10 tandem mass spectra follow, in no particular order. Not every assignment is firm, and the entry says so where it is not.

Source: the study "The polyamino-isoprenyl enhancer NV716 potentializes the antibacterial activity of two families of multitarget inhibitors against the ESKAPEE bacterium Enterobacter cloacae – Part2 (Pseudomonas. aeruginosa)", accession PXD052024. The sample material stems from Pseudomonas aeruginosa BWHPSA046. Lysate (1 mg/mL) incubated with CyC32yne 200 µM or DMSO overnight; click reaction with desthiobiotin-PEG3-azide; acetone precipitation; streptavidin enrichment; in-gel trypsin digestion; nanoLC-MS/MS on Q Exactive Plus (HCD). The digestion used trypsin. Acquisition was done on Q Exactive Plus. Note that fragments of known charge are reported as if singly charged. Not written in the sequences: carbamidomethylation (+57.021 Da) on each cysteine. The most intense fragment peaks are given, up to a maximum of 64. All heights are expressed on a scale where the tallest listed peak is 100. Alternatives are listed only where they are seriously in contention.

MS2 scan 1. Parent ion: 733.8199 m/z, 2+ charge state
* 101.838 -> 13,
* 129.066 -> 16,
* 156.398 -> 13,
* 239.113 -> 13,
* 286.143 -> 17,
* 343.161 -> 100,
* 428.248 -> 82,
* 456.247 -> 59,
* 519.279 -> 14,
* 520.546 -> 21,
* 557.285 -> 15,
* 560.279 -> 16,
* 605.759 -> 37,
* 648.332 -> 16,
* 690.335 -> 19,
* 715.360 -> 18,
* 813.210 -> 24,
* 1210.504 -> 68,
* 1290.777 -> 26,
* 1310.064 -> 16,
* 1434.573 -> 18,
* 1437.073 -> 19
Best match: QQPGSSPTCYADR (confidence 60%); anything else (confidence 40%)
Interpreted peaks: y11 (1210.504), y11++ (605.759), b2-H2O (239.113)

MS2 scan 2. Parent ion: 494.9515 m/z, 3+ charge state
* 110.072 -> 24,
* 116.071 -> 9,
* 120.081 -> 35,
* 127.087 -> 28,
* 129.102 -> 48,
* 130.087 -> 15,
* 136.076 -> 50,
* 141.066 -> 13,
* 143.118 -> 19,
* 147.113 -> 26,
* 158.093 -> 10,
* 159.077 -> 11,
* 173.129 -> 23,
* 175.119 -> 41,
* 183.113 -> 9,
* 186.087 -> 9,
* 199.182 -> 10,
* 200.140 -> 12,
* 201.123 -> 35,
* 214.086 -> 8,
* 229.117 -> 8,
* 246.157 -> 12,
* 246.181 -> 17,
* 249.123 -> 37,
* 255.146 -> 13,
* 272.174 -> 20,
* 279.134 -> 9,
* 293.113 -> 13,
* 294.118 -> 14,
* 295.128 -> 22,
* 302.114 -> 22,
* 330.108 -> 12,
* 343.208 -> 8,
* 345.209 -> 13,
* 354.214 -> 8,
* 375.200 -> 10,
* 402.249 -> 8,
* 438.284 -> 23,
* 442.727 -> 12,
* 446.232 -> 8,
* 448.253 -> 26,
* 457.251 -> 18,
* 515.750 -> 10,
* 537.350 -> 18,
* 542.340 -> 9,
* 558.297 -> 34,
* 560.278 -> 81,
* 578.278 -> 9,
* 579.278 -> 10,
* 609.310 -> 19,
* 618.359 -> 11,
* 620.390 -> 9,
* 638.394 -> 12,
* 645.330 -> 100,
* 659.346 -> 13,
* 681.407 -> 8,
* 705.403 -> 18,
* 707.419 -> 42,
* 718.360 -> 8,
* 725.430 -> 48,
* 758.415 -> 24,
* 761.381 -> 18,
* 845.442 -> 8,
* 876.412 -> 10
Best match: RPALVTSISTNAPR (confidence 99%)
Calculated mass: 1481.8314 Da
Share of listed intensity explained: 34%
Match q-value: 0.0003
Interpreted peaks: y1 (175.119), y2 (272.174), y3 (343.208), y4 (457.251), y5 (558.297), y6 (645.330), y7 (758.415), y8 (845.442), b4 (438.284), b5 (537.350), b6 (638.394), b7 (725.430), y1-NH3 (158.093), y2-NH3 (255.146), b6-H2O (620.390), b7-H2O (707.419), b7-H2O++ (354.214)

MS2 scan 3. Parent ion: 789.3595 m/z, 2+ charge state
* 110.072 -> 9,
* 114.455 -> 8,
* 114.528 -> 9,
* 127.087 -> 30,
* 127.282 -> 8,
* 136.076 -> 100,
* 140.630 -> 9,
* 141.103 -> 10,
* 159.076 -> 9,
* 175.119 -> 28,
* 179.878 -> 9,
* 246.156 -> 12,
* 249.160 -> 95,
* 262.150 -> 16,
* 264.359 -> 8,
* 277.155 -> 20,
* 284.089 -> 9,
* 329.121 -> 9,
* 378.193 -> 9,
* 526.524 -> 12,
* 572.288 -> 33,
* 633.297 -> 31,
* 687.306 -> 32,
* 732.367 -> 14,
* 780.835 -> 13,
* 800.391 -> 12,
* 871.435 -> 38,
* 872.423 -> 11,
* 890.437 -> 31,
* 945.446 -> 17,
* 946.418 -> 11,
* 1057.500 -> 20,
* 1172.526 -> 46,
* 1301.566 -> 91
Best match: YIEDGEALDYYAR (confidence 99%)
Calculated mass: 1576.7046 Da
Share of listed intensity explained: 66%
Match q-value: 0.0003
Interpreted peaks: y1 (175.119), y2 (246.156), y4 (572.288), y5 (687.306), y6 (800.391), y7 (871.435), y9 (1057.500), y10 (1172.526), y11 (1301.566), b2 (277.155), a2 (249.160), precursor-NH3++ (780.835), imm(Y) (136.076)

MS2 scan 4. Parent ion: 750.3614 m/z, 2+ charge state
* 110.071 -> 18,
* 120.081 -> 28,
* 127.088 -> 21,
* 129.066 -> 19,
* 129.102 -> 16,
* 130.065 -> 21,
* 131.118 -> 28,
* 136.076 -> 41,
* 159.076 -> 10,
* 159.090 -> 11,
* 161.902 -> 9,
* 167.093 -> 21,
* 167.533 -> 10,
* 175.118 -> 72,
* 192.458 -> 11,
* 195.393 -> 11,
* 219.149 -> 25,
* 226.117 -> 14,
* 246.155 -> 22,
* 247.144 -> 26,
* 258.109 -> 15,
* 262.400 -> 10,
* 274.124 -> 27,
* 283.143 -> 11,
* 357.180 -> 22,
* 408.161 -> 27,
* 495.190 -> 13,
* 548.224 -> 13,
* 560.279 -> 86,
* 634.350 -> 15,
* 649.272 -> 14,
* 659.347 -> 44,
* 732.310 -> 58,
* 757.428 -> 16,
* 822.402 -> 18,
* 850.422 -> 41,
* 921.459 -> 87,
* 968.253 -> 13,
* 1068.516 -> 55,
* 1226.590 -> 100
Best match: LCGTFATDVTTASR (confidence 90%)
Calculated mass: 1498.7086 Da
Share of listed intensity explained: 38%
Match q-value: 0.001
Interpreted peaks: y1 (175.118), y6 (634.350), y8 (850.422), y9 (921.459), y10 (1068.516), y12 (1226.590), b2 (274.124), imm(F) (120.081)

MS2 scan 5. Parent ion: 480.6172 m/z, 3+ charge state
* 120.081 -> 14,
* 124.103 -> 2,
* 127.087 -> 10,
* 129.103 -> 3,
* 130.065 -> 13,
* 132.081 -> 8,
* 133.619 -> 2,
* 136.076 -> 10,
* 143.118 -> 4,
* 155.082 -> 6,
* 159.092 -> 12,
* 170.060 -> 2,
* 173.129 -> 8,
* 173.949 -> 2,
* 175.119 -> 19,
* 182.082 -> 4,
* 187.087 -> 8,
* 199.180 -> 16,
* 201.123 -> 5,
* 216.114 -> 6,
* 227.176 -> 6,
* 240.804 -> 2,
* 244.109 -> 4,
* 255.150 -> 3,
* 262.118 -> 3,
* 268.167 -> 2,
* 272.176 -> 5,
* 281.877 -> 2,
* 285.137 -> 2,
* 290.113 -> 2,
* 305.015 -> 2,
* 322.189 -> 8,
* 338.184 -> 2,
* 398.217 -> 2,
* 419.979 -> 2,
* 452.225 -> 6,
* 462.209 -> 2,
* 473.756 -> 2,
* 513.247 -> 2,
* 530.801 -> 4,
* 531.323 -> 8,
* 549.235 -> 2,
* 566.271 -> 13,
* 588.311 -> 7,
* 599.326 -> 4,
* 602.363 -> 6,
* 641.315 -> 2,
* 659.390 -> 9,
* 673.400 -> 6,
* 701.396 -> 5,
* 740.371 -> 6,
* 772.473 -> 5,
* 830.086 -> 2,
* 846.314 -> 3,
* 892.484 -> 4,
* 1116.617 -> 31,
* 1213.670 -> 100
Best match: LLPGLLERPEFR (confidence 90%)
Calculated mass: 1438.8296 Da
Share of listed intensity explained: 50%
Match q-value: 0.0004
Interpreted peaks: y1 (175.119), y2 (322.189), y7++ (473.756), y9 (1116.617), y10 (1213.670), b2 (227.176), a2 (199.180), internal PG-CO (127.087), internal PG (155.082), internal LPG (268.167), imm(F) (120.081)

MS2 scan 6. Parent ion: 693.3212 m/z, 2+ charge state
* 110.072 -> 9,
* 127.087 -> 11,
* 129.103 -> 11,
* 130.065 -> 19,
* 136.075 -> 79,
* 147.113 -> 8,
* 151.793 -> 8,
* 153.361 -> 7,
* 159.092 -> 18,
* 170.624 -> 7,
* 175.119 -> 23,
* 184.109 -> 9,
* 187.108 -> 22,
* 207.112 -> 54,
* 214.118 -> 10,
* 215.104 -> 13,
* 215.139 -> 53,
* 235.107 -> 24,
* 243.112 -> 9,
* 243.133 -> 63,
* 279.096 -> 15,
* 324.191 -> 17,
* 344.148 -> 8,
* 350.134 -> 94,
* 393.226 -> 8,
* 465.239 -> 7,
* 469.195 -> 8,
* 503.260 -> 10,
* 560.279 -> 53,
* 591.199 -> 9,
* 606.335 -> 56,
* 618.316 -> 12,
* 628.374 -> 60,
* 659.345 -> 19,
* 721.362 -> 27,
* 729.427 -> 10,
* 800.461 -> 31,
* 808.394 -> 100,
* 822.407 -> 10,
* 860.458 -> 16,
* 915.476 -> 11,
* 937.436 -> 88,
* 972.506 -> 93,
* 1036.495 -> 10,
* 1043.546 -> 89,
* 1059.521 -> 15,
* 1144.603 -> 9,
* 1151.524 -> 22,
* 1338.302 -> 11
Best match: AYDVESDGGVAFR (confidence 99%)
Calculated mass: 1384.6259 Da
Share of listed intensity explained: 47%
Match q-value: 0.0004
Interpreted peaks: y1 (175.119), y3 (393.226), y6 (606.335), y7 (721.362), y8 (808.394), y9 (937.436), y10 (1036.495), y11 (1151.524), b2 (235.107), b3 (350.134), a2 (207.112), internal DV-CO (187.108), internal GGV (214.118), internal DV (215.104), internal YD (279.096), imm(Y) (136.075)

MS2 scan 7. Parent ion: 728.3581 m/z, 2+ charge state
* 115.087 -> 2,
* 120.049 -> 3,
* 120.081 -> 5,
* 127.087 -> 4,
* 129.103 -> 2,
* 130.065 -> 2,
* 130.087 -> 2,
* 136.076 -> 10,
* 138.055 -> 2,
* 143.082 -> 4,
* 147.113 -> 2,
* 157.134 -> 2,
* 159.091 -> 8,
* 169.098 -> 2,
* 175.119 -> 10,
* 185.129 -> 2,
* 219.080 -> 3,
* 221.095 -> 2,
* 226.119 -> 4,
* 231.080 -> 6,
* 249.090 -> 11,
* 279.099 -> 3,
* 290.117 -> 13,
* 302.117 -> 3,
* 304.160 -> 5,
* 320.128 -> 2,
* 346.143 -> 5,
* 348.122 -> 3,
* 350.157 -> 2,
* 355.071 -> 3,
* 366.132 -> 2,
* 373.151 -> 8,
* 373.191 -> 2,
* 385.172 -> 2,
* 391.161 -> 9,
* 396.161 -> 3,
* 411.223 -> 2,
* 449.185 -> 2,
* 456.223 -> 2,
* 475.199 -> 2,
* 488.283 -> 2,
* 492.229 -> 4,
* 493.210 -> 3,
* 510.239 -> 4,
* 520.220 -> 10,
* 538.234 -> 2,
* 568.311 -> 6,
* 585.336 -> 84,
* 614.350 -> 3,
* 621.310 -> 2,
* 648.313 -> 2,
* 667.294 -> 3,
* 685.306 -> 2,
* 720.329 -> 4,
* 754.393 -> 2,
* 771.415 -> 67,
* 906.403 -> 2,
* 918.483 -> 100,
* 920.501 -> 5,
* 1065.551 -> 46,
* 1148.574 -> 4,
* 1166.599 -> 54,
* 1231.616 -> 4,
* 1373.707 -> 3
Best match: AAM(+15.99)TFFWPALER (confidence 99%)
Calculated mass: 1454.7017 Da
Share of listed intensity explained: 85%
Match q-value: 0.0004
Interpreted peaks: y1 (175.119), y2 (304.160), y4 (488.283), y5 (585.336), y6 (771.415), y7 (918.483), y8 (1065.551), y9 (1166.599), b2 (143.082), b3 (290.117), b4 (391.161), b5 (538.234), b6 (685.306), y5-NH3 (568.311), y6-NH3 (754.393), y10-H2O++ (648.313), b3-CH4SO (226.119), b4-H2O (373.151), b5-H2O (520.220), b6-H2O (667.294), a2 (115.087), a5 (510.239), internal AL-CO (157.134), internal PA (169.098), internal AL (185.129), internal AM(+15.99) (219.080), internal M(+15.99)T-CO (221.095), internal M(+15.99)T-H2O (231.080), internal M(+15.99)T (249.090), internal AM(+15.99)T-H2O (302.117), internal AM(+15.99)T (320.128), internal M(+15.99)TF (396.161), internal PALE (411.223), imm(F) (120.081), imm(W) (159.091)

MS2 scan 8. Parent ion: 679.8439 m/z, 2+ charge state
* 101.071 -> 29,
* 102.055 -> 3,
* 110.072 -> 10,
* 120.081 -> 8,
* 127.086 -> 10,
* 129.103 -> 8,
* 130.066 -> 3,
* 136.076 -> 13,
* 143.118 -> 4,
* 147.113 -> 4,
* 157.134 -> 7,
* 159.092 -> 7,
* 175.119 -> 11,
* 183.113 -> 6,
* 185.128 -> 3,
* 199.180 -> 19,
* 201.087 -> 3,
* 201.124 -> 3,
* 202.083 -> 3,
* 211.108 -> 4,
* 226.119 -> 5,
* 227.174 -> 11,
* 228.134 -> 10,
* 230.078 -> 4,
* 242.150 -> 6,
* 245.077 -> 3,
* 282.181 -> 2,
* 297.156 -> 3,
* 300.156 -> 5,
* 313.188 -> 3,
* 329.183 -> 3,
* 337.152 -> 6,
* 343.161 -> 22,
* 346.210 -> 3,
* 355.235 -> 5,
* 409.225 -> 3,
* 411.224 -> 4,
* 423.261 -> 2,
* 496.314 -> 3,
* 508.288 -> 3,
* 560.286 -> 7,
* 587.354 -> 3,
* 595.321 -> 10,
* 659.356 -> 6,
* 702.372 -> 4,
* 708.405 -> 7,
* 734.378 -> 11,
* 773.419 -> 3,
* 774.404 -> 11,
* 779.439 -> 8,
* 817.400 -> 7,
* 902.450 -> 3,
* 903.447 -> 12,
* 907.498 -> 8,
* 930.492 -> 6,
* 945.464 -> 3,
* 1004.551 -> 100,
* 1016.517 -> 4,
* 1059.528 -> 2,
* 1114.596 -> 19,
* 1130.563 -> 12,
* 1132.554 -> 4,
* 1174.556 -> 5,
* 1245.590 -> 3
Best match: ALDELDDAVIER (confidence 90%)
Calculated mass: 1357.6725 Da
Share of listed intensity explained: 11%
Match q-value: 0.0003
Interpreted peaks: y1 (175.119), y5 (587.354), y6 (702.372), y7 (817.400), y8 (930.492), y9 (1059.528), y10 (1174.556), b2 (185.128), b3 (300.156), a2 (157.134), imm(E) (102.055)

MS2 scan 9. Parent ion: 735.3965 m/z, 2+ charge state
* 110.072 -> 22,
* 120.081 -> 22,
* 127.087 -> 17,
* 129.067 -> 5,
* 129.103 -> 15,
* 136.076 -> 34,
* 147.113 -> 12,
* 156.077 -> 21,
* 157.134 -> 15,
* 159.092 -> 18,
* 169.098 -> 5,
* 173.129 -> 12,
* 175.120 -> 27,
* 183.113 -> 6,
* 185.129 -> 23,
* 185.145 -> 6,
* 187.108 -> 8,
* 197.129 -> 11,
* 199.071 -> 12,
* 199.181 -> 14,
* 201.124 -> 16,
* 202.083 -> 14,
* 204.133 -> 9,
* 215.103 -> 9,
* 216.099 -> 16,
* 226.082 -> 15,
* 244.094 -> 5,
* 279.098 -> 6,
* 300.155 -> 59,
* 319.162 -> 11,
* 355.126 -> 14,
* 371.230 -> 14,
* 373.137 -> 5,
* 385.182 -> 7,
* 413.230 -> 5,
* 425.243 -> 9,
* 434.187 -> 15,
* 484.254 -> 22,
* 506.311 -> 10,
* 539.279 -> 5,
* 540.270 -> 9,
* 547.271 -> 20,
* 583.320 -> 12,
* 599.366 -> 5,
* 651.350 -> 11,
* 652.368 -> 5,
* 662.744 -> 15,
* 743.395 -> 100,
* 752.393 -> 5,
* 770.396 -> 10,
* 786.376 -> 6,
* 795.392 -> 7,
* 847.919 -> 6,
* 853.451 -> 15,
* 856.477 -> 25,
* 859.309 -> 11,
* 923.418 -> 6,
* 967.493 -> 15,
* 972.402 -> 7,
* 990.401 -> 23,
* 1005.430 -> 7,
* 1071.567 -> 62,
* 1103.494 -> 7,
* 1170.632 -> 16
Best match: LADVSQLPVLDDGK (confidence 99%)
Calculated mass: 1468.7773 Da
Share of listed intensity explained: 47%
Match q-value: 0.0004
Interpreted peaks: y1 (147.113), y2 (204.133), y3 (319.162), y4 (434.187), y5 (547.271), y7 (743.395), y8 (856.477), y10 (1071.567), y11 (1170.632), b2 (185.129), b3 (300.155), y1-H2O (129.103), y2-NH3 (187.108), y9-NH3++ (484.254), a2 (157.134), internal PV (197.129), internal DV (215.103), internal SQ (216.099), internal PVLDD (540.270)

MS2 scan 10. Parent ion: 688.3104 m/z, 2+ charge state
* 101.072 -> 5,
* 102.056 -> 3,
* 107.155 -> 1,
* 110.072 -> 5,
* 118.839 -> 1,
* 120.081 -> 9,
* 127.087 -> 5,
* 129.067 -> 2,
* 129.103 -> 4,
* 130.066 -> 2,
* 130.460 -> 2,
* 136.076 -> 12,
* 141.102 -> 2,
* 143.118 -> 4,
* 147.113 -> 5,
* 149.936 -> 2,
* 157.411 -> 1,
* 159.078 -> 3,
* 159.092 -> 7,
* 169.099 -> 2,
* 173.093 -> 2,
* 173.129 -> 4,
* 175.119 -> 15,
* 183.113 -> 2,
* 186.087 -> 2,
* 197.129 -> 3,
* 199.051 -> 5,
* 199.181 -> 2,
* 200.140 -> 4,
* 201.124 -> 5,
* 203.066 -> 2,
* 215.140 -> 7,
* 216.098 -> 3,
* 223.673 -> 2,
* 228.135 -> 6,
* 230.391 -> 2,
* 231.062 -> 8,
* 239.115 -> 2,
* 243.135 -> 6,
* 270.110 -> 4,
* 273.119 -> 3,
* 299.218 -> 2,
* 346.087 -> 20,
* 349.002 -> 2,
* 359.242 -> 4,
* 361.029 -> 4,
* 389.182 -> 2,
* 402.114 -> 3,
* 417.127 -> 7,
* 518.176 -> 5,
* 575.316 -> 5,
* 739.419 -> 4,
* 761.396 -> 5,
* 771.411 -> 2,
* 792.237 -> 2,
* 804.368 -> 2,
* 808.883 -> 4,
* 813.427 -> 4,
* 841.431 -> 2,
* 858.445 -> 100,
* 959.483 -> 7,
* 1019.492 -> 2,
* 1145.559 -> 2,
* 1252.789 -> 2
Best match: DDDATPWSEAIR (confidence 99%)
Calculated mass: 1374.6052 Da
Share of listed intensity explained: 54%
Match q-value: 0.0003
Interpreted peaks: y1 (175.119), y3 (359.242), y5 (575.316), y6 (761.396), y7 (858.445), y8 (959.483), y10 (1145.559), b2 (231.062), b3 (346.087), b4 (417.127), b5 (518.176), y7-NH3 (841.431), a2 (203.066), internal AT (173.093), imm(E) (102.056), imm(W) (159.092)